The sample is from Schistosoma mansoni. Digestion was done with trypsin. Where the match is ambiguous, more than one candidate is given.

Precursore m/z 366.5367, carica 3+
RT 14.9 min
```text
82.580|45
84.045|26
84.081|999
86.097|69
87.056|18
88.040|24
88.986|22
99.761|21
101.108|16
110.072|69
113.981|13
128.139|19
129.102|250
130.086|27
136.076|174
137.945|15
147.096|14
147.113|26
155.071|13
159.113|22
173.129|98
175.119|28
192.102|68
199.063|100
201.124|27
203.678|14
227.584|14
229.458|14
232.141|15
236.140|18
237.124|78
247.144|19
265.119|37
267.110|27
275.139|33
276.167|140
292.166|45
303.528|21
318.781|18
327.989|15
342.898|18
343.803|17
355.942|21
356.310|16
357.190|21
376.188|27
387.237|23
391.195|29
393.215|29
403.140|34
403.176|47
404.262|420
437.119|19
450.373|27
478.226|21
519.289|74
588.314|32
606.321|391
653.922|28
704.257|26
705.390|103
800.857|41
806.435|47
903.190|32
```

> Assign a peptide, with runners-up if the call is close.
  KYTVSDTRK | firm, 99%

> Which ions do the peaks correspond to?
147.113 y1; 404.262 y3; 519.289 y4; 606.321 y5; 705.390 y6; 806.435 y7; 292.166 b2; 393.215 b3; 129.102 y1-H2O; 130.086 y1-NH3; 387.237 y3-NH3; 588.314 y5-H2O; 275.139 b2-NH3; 376.188 b3-NH3; 101.108 a1; 84.081 immonium K-NH3; 88.040 immonium D; 136.076 immonium Y

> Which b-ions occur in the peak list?
b2 and b3.